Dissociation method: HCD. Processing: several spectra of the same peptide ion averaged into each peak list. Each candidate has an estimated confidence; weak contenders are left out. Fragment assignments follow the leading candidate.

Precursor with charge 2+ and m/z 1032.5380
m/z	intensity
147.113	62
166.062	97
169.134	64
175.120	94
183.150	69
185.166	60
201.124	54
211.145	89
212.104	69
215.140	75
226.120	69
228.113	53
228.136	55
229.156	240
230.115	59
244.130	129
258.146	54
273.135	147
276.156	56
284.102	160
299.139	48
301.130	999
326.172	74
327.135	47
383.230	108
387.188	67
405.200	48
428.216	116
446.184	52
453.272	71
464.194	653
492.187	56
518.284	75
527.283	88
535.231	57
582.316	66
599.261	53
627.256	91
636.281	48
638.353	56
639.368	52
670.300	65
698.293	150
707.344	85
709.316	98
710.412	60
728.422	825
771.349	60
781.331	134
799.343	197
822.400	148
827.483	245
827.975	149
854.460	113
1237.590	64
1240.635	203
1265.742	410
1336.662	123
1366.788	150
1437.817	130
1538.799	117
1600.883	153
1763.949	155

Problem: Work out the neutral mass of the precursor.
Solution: A neutral mass of 2063.061 Da follows from (m/z − 1.00728) × 2.

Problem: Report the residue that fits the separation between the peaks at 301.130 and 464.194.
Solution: That is a gap of 163.064, so it matches tyrosine (Y) (residue mass 163.063).

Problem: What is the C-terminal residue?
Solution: K (lysine).

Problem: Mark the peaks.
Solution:
147.113  y1
276.156  y2
405.200  y3
518.284  y4
728.422  y6
827.483  y7
1265.742  y11
1366.788  y12
1437.817  y13
1600.883  y14
1763.949  y15
301.130  b2
464.194  b3
627.256  b4
698.293  b5
799.343  b6
1237.590  b10
1336.662  b11
258.146  y2-H2O
387.188  y3-H2O
710.412  y6-H2O
446.184  b3-H2O
781.331  b6-H2O
273.135  a2
599.261  a4
670.300  a5
771.349  a6
183.150  int. PL-CO
211.145  int. PL
299.139  int. YY-CO
326.172  int. PVE
327.135  int. YY
453.272  int. PLLE
535.231  int. HYYA
582.316  int. PLLEE

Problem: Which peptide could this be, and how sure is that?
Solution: YHYYATPVELVPLLEEK - 99%